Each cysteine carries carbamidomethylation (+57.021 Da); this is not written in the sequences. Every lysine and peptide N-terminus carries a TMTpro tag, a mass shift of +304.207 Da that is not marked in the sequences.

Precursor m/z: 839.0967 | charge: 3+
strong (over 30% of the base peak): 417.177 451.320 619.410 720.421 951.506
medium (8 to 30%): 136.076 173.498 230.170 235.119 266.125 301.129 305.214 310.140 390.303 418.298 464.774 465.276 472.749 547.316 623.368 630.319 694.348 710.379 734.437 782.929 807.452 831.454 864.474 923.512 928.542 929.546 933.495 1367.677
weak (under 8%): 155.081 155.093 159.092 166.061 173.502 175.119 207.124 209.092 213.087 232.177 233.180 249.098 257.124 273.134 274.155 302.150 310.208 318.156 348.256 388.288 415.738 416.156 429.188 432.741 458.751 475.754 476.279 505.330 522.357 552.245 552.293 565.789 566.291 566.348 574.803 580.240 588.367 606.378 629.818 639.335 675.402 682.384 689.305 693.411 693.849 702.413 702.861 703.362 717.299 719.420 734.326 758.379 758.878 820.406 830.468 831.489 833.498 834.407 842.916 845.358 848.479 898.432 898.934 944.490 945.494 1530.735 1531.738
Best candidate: ISTSNGSPGFDYHQPGDK [0.99]
Molecular formula: C98[13C]14H169N25[15N]4O36; Mass error: +1.9 ppm; Matched intensity: 48%; Measured neutral mass: 2514.268 Da
Assigned peaks: Imm-Y (136.076); internal PGF (302.150); whole tag (305.214); a(1)+ (390.303); y(5)-H2O++ (415.738); internal DYH (416.156); internal PGFD (417.177); b(1)+ (418.298); internal YHQ (429.188); y(1)+ (451.320); b(2)+ (505.330); y(7)-NH3++ (566.291); y(2)+ (566.348); y(7)++ (574.803); internal PGFDY (580.240); b(3)-H2O+ (588.367); b(3)+ (606.378); y(3)+ (623.368); b(4)-H2O+ (675.402); b(4)+ (693.411); y(4)-H2O+ (702.413); internal PGFDYH (717.299); y(4)+ (720.421); b(5)+ (807.452); y(5)-H2O+ (830.468); y(5)-NH3+ (831.454); b(13)++ (834.407); y(5)+ (848.479); b(6)+ (864.474); b(14)++ (898.432); b(14)++ M+1 (898.934); a(7)+ (923.512); b(7)-H2O+ (933.495); b(7)+ (951.506); b(11)+ (1367.677); b(12)+ (1530.735); b(12)+ M+1 (1531.738)

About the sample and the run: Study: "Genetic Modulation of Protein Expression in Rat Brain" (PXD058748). The specimen is from Rattus norvegicus. The sample: material: whole brain. Proteins were digested with trypsin. Spectra were acquired by HCD fragmentation; the instrument was Orbitrap Fusion.